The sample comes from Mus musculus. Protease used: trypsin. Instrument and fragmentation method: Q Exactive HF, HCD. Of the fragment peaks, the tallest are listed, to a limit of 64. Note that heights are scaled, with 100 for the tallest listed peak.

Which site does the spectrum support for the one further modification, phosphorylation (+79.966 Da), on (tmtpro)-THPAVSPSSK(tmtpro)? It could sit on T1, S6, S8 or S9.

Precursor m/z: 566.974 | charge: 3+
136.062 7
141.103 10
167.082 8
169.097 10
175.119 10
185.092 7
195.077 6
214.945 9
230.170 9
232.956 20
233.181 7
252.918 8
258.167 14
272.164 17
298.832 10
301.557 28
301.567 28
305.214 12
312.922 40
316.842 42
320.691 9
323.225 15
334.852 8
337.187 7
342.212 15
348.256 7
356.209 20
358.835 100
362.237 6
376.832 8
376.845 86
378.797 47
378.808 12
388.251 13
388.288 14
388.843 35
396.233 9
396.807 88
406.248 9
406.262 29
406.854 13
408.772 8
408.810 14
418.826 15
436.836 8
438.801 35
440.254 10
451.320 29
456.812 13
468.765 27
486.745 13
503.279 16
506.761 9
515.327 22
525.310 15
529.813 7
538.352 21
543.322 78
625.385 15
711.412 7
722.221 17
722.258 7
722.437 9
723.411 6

The location is S6: (tmtpro)-THPAVS(ph)PSSK(tmtpro). The evidence from y(3) at 625.385 and y(4) at 722.437 fits S6 and not S8. Evidence: y(2) at 538.352, y(3) at 625.385 and y(4) at 722.437. Fits S6. Does not fit S9. The site that agrees with b(4)++ at 356.209, b(1) at 406.262 and b(2) at 543.322 is S6 and not T1.

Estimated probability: 99%
Annotation: 451.32 y(1), 538.35 y(2), 625.39 y(3), 722.44 y(4), 406.26 b(1), 543.32 b(2), 272.16 b(2)++, 320.69 b(3)++, 711.41 b(4), 356.21 b(4)++, 396.23 y(5)-H3PO4++, 529.81 y(8)-H3PO4++, 525.31 b(2)-H2O, 440.25 b(6)-H3PO4++, 515.33 a(2), 305.21 tag ion